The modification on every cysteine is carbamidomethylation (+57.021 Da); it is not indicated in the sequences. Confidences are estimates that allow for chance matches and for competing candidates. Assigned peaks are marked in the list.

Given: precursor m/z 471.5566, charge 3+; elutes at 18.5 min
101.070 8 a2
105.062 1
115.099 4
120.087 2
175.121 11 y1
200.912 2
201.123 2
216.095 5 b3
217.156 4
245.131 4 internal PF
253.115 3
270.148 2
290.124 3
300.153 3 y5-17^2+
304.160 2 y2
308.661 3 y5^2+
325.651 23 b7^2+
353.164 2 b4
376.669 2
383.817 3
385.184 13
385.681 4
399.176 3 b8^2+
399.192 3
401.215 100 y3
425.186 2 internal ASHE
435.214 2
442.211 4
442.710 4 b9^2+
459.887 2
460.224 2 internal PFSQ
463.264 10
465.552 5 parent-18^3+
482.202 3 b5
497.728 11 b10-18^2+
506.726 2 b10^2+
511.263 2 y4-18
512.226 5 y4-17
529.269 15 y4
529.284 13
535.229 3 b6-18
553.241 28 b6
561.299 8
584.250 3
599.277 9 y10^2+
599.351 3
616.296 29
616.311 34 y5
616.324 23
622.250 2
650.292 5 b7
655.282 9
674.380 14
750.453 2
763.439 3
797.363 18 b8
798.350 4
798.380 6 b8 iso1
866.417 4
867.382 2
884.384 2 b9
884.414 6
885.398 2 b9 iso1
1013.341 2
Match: GASHEAPFSQPER [0.99]
Mods: none
Molecular formula: C60H89N19O21
Calculated mass: 1411.6480 Da
Error: -0.0 ppm
Matched intensity: 62%
Bonds covered: 10 of 12
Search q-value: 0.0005
Measured neutral mass: 1411.648 Da
Residues whose order the peaks leave open: G1-S3

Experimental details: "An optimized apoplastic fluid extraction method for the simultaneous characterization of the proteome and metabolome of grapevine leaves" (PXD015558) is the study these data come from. Species of origin: Vitis vinifera. Sample details: material: leaf apoplastic fluid; extract: apoplastic proteins, methanol/ammonium acetate precipitated, in-gel trypsin digest. For digestion, trypsin was used. Acquisition instrument: TripleTOF 6600.